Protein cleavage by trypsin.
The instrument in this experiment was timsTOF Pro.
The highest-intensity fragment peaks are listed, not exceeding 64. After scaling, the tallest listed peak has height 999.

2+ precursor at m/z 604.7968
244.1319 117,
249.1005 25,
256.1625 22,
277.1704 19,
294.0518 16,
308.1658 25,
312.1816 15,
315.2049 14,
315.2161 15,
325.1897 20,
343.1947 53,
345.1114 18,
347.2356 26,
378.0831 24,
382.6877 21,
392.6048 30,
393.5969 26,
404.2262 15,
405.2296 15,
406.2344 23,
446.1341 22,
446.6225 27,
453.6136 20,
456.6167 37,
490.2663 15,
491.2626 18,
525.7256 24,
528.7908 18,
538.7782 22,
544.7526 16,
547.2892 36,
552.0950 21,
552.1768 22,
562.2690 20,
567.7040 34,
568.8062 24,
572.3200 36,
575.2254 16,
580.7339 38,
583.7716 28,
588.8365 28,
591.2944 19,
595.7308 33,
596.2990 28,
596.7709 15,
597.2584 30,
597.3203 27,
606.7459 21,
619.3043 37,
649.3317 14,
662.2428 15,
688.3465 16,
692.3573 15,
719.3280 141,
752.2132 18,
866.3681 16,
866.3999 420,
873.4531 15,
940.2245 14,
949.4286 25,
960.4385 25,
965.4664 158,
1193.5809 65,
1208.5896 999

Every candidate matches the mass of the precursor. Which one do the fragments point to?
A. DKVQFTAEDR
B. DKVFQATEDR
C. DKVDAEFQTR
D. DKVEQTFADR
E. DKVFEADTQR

The answer is DKVFEADTQR, option E.

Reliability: 0.99
Marked peaks:
y(3)	404.2262
y(6)	719.3280
y(7)	866.3999
y(8)	965.4664
y(9)++	547.2892
b(2)	244.1319
b(3)	343.1947
b(4)	490.2663
b(5)	619.3043
y(9)-NH3++	538.7782
b(3)-H2O	325.1897
a(3)	315.2049
prec	1208.5896